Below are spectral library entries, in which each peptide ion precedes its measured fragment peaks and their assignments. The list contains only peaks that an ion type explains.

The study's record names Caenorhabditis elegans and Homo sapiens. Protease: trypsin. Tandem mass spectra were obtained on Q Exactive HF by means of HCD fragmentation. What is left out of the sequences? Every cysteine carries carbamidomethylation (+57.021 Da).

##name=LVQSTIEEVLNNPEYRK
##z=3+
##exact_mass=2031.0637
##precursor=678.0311
#mass  int  Annotation
147.113  22  y1
185.165  100  a2
213.160  29  b2
341.218  8  b3
358.162  7  internal-EEV
466.277  15  y3
631.330  9  y10^2
692.373  45  y5
695.853  16  y11^2
806.419  22  y6
846.435  14  y14^2
901.462  12  y15-H2O^2
901.953  13  y15-NH3^2
903.429  11  y7-NH3
910.461  8  y15^2
920.460  31  y7
1016.522  11  y8-NH3
1033.546  36  y8
1132.614  20  y9
1261.659  19  y10
1390.693  21  y11
Probability correct: 99%

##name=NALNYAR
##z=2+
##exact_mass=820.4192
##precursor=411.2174
#mass  int  Annotation
86.097  100  immonium L/I
87.056  23  a1
112.087  8  immonium R-NH3
136.076  17  immonium Y
158.093  87  a2
169.061  7  b2-NH3
175.119  47  y1
186.088  43  b2
228.135  12  internal-LN
229.130  9  y2-NH3
246.156  9  y2
278.114  7  internal-NY
299.172  10  b3
392.195  6  y3-NH3
409.219  11  y3
506.234  9  y4-NH3
523.263  49  y4
636.348  45  y5
707.381  10  y6
Probability correct: 99%

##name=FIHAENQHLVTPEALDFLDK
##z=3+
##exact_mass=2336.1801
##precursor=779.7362
#mass  int  Annotation
185.165  15  internal-LV-CO
199.108  14  internal-TP
209.105  19  internal-HA
213.160  13  internal-LV
227.102  23  internal-PE
233.165  59  a2
251.150  16  internal-IH
261.160  11  b2
262.140  47  y2
298.140  33  internal-PEA
375.225  18  y3
380.210  14  b3-H2O
398.218  55  b3
411.222  12  y7^2
489.233  100  b8^2
515.757  13  y9-NH3^2
522.293  46  y4
524.271  21  y9^2
526.249  35  internal-PEALD
545.775  43  b9^2
595.314  13  b10^2
636.830  11  b11-H2O^2
637.322  34  y5
645.834  11  b11^2
673.317  14  internal-PEALDF
750.405  16  y6
821.438  23  y7
840.401  61  b7
950.480  14  y8
970.495  10  y17^2
977.462  17  b8
1030.505  9  y9-NH3
1039.021  9  y18^2
1047.536  82  y9
1148.584  48  y10
1247.647  35  y11
1360.738  12  y12
Probability correct: 99%